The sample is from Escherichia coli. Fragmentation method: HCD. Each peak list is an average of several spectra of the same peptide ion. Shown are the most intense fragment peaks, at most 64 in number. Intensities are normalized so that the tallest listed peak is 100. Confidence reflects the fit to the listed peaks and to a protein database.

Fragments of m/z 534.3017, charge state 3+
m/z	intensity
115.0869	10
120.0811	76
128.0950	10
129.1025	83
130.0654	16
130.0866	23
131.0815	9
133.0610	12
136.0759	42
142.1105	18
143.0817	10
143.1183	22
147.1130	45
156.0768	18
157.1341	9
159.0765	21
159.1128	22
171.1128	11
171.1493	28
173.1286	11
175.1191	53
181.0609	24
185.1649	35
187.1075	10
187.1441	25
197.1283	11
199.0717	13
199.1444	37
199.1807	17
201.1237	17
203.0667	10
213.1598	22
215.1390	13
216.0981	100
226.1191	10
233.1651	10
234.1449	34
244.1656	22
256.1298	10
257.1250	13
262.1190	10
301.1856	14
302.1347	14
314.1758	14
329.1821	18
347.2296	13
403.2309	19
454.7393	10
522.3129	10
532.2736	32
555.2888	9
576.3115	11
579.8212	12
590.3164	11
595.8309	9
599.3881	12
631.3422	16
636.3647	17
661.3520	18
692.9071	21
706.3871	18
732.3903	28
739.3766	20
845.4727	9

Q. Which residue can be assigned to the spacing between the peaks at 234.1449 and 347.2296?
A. It works out to 113.0847, which fits leucine or isoleucine (L/I) (residue mass 113.0841).

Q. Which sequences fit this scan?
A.
1. SQLIDK(pam)IAAGADISK, 99%

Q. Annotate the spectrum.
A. 129.1025 -> y1-H2O | 130.0866 -> y1-NH3 | 147.1130 -> y1 | 199.0717 -> b2-NH3 | 216.0981 -> b2 | 234.1449 -> y2 | 301.1856 -> a3 | 329.1821 -> b3 | 347.2296 -> y3 | 590.3164 -> y6 | 661.3520 -> y7 | 732.3903 -> y8 | 845.4727 -> y9

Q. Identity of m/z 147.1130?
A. m/z 147.1130 is due to y1, that is, the last residue (K), charge 1+.

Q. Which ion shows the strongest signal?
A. Ion: b2. m/z: 216.0981. Corresponds to the first 2 residues (SQ), charge 1+.

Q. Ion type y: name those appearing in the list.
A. y1, y2, y3, y6, y7, y8 and y9.

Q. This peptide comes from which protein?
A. DNA-binding protein HU-beta (hupB, P0ACF4), residues 4 to 18.